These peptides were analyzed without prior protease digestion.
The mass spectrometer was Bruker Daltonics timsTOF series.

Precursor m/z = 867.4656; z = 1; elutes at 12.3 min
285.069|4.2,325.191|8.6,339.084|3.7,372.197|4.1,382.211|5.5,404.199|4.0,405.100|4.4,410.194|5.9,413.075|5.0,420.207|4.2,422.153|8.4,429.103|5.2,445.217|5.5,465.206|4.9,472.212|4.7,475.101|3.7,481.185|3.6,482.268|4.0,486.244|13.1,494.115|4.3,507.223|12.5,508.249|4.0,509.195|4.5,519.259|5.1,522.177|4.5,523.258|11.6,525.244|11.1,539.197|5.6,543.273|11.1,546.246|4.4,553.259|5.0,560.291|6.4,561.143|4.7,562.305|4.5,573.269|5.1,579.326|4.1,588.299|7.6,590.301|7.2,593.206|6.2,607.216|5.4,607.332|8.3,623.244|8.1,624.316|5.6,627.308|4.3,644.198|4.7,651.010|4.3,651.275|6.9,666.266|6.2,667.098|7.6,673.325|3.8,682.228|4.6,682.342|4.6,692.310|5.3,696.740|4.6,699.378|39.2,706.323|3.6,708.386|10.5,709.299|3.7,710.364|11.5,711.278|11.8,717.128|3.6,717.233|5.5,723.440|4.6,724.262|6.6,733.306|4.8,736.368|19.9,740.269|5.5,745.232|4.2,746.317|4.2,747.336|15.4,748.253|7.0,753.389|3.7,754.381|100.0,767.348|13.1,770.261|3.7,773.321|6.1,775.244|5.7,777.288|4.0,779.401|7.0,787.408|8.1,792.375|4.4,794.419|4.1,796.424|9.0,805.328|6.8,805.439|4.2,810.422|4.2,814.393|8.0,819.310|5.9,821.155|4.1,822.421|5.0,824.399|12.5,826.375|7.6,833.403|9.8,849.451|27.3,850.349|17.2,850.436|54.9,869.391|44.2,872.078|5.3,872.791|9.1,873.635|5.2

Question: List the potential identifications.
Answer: APRGPGAEL
Estimated probability: 99%

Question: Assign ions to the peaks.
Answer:
850.436 precursor-NH3
699.378 y7
849.451 precursor-H2O
736.368 b8
486.244 y5
543.273 y6
525.244 y6-H2O
796.424 y8
325.191 b3
607.332 b7
590.301 b7-NH3
779.401 y8-NH3
382.211 b4
519.259 b6-NH3
682.342 y7-NH3
579.326 a7

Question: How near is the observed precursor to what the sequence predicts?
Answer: From the calculated m/z, 867.4683, an error of -3.1 ppm follows.

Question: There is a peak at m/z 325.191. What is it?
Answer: Ion: b3. m/z: 325.191. Corresponds to the first 3 residues (APR), charge 1+.